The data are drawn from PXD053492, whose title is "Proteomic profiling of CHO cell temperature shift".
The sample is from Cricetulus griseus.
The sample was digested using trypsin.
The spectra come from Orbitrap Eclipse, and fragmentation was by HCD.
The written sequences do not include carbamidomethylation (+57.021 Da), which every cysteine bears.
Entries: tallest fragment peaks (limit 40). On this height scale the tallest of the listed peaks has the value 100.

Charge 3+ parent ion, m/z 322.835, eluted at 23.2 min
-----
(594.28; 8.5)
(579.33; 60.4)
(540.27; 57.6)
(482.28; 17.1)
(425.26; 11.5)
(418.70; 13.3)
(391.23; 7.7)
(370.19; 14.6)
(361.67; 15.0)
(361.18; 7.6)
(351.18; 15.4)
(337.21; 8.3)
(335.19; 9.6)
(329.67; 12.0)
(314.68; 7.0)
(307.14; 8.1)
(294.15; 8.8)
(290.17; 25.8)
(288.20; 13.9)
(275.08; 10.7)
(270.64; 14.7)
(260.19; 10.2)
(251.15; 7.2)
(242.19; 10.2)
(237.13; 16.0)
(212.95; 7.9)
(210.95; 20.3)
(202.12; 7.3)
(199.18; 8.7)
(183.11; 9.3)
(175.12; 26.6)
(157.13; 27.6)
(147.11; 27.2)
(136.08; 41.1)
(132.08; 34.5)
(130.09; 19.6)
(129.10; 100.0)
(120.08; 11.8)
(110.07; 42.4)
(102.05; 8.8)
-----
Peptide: LNCPGHLR (secure, 99%)
Modifications: only the fixed ones | Theoretical neutral mass: 965.4865 Da | Matched intensity: 31% | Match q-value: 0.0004 | Neutral mass: 965.483 Da | Order not shown by the fragments: L1-N2
Fragment annotation: 175.12 [y1], 288.20 [y2], 425.26 [y3], 482.28 [y4], 579.33 [y5], 290.17 [y5++], 370.19 [y6++], 361.67 [y6-NH3++], 418.70 [y7-NH3++], 110.07 [Imm-H]